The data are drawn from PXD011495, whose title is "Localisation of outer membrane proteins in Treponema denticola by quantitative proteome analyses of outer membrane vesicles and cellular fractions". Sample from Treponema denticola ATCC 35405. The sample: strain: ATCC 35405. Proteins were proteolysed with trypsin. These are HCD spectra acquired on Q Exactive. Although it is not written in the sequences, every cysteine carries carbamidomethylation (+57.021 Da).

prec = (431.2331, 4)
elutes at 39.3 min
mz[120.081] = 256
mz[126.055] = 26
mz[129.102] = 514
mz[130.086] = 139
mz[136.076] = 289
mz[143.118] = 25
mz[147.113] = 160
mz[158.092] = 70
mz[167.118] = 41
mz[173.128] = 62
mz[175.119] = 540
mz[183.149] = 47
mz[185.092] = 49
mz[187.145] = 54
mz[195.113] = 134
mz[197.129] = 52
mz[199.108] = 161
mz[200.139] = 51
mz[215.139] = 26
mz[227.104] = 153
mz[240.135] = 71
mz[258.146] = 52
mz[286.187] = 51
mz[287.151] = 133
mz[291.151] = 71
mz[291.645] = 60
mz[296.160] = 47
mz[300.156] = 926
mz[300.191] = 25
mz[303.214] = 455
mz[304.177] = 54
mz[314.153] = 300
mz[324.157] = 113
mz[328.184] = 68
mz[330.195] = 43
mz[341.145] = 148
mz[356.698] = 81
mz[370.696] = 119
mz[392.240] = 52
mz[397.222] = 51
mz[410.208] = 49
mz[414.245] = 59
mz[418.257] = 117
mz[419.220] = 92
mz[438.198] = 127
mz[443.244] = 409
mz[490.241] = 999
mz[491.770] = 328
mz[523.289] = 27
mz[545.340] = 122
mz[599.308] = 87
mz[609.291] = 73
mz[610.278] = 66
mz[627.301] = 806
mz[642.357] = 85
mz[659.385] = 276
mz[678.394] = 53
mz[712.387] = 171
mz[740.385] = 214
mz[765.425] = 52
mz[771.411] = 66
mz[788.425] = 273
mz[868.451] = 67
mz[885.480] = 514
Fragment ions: {"175.12": "y1 +R", "303.21": "y2 +K", "545.34": "y4 +LE", "659.39": "y5 +N", "330.20": "y5(2+)", "788.43": "y6 +E", "885.48": "y7 +P", "443.24": "y7(2+)", "491.77": "y8(2+) +P", "328.18": "y8(3+)", "304.18": "b2 +FR", "490.24": "b4 +AD", "627.30": "b5 +H", "314.15": "b5(2+)", "740.39": "b6 +L", "370.70": "b6(2+)", "419.22": "b7(2+) +P", "158.09": "y1-NH3", "286.19": "y2-NH3", "414.25": "y3-H2O", "642.36": "y5-NH3", "868.45": "y7-NH3", "287.15": "b2-NH3", "609.29": "b5-H2O", "610.28": "b5-NH3", "599.31": "a5", "712.39": "a6", "167.12": "int. PP-CO", "195.11": "int. PP", "199.11": "int. PE-CO", "227.10": "int. PE", "240.14": "int. EK-H2O", "258.15": "int. EK", "324.16": "int. PPE", "341.15": "int. PEN", "438.20": "int. PPEN", "120.08": "imm. F"}
What it could be:
* FRADHLPPENLEKR [almost certain]
Mass error: +1.4 ppm
Cleavages seen: 10 of 13
Species: Treponema denticola
Residues whose order the peaks leave open: F1-R2, A3-D4, L11-E12